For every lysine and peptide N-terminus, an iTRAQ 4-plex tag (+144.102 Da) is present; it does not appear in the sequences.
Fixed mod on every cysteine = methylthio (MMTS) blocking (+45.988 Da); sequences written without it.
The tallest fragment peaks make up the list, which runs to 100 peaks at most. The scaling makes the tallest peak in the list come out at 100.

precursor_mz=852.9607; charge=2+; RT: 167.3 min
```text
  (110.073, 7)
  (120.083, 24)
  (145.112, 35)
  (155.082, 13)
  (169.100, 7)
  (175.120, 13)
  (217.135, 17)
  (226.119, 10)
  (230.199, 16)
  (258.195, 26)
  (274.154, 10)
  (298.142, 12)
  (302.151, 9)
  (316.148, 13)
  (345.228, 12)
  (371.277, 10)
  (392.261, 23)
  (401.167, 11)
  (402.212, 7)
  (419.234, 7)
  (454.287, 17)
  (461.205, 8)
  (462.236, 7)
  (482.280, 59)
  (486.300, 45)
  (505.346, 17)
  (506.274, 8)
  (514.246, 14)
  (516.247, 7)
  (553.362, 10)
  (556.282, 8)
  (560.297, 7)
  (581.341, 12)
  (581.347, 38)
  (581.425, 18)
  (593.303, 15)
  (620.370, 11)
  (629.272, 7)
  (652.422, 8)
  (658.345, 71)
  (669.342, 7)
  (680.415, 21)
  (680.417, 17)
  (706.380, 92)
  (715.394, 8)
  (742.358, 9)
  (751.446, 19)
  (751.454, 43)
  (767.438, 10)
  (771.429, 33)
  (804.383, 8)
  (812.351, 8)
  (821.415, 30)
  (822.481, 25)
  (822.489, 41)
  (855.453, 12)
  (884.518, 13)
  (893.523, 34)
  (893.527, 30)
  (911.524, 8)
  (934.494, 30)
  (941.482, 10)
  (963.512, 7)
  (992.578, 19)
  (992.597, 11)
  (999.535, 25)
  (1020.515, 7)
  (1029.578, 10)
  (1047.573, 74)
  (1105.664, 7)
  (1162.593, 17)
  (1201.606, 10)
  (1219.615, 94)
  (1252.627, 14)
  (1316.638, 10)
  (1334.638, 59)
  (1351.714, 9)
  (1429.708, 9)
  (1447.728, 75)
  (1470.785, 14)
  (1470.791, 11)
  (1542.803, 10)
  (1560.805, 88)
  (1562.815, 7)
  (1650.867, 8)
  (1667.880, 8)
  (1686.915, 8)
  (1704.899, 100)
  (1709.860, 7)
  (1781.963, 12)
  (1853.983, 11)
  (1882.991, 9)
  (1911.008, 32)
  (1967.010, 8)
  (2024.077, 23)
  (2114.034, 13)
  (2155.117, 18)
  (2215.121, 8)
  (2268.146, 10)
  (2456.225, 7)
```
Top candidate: LLDGDLIDLSSMIR
Estimated confidence: firm
Elemental formula: C71[13C]3H129N18[15N]O24S; Precursor mass error: -10.6 ppm; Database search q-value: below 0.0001; Protein: GDP-mannose 4,6-dehydratase (gmd, A0A2W1KM14); Residues: 55-68; Protein's organism: Acidithiobacillus ferrooxidans; Neutral mass: 1703.907 Da; Stretches of unproven order: M12-I13
Marked peaks: 175.12 y1, 230.20 a1, 258.20 b1, 316.15 int DLS, 371.28 b2, 402.21 y3-NH3, 419.23 y3, 486.30 b3, 506.27 y4, 593.30 y5, 658.35 b5, 706.38 y6, 771.43 b6, 804.38 y7-NH3, 821.42 y7, 884.52 b7, 934.49 y8, 999.54 b8, 1029.58 y9-H2O, 1047.57 y9, 1162.59 y10, 1201.61 y11-H2O, 1219.62 y11, 1316.64 y12-H2O, 1334.64 y12, 1429.71 y13-H2O, 1447.73 y13

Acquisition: The origin of the sample is Acidithiobacillus ferrooxidans ATCC 53993. Conditions of this sample: strain: ATCC 53993; material: cells; itraq mix: control (114), adapted to 100 mM CdSO4 (115), 60 min shock in 75 mM CdSO4 (116). The peptides result from digestion with trypsin. Recorded on TripleTOF 5600.